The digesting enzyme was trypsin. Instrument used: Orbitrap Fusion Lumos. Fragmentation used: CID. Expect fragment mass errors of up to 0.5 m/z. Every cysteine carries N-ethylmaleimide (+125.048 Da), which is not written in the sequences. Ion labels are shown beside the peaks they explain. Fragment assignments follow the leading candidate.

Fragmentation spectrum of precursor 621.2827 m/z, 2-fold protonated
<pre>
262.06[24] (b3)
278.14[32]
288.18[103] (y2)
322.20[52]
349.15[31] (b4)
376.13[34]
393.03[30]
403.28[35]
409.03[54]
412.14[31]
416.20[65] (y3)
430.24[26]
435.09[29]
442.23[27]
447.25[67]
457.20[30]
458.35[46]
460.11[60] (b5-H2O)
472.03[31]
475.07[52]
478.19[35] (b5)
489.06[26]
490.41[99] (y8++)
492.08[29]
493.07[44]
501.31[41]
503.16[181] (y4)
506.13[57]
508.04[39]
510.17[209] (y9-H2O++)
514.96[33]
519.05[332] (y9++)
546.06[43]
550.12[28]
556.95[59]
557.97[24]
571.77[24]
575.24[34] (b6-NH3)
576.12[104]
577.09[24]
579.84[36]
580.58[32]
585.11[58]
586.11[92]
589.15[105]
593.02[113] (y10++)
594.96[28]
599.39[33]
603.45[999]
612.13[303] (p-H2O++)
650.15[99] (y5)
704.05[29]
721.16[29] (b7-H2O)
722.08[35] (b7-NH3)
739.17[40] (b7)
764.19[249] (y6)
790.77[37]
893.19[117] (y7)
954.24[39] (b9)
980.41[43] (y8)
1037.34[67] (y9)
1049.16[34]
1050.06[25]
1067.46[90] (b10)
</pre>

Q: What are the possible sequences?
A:
#1 GFGSENM(+15.99)SQIR (near certain, 99%)

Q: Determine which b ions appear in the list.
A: b3, b4, b5, b7, b9 and b10.